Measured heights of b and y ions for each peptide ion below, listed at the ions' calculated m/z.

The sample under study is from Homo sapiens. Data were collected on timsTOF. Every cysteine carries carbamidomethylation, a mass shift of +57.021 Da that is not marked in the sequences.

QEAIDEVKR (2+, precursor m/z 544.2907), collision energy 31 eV
(959.516,870) <y(8)>
(830.473,696) <y(7)>
(759.436,1000) <y(6)>
(646.352,913) <y(5)>
(531.325,859) <y(4)>
(442.230,946) <b(4)>
(329.146,815) <b(3)>

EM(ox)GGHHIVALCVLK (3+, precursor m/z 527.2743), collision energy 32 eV
(1052.629,385) <y(9)>
(915.570,406) <y(8)>
(802.486,659) <y(7)>
(703.417,1000) <y(6)>
(665.246,692) <b(6)>
(652.369,890) <y(12)^2>
(632.380,505) <y(5)>
(528.187,505) <b(5)>
(519.296,363) <y(4)>
(359.265,824) <y(3)>
(260.197,637) <y(2)>

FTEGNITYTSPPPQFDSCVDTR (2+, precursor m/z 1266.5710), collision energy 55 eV
(1505.669,522) <y(13)>
(1418.637,478) <y(12)>
(1114.505,373) <b(10)>
(999.420,702) <y(8)>
(926.425,627) <b(8)>
(763.362,433) <b(7)>
(737.325,955) <y(6)>
(662.314,627) <b(6)>
(650.293,836) <y(5)>
(549.230,1000) <b(5)>

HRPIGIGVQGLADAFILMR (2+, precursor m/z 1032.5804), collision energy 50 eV
(1314.728,701) <b(13)>
(1199.701,134) <b(12)>
(750.433,876) <y(6)>
(674.410,526) <b(6)>
(504.304,567) <b(4)>
(294.167,1000) <b(2)>

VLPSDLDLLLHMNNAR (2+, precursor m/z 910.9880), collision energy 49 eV
(1309.704,512) <y(11)>
(1196.620,215) <y(10)>
(1081.594,355) <y(9)>
(968.509,537) <y(8)>
(966.551,471) <b(9)>
(855.425,413) <y(7)>
(853.467,264) <b(8)>
(742.341,843) <y(6)>
(740.383,339) <b(7)>
(605.282,1000) <y(5)>
(512.271,611) <b(5)>
(474.242,901) <y(4)>

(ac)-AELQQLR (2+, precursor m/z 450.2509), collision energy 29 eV
(786.447,292) <y(6)>
(657.404,574) <y(5)>
(544.320,1000) <y(4)>
(416.262,262) <y(3)>
(356.182,193) <b(3)>
(288.203,639) <y(2)>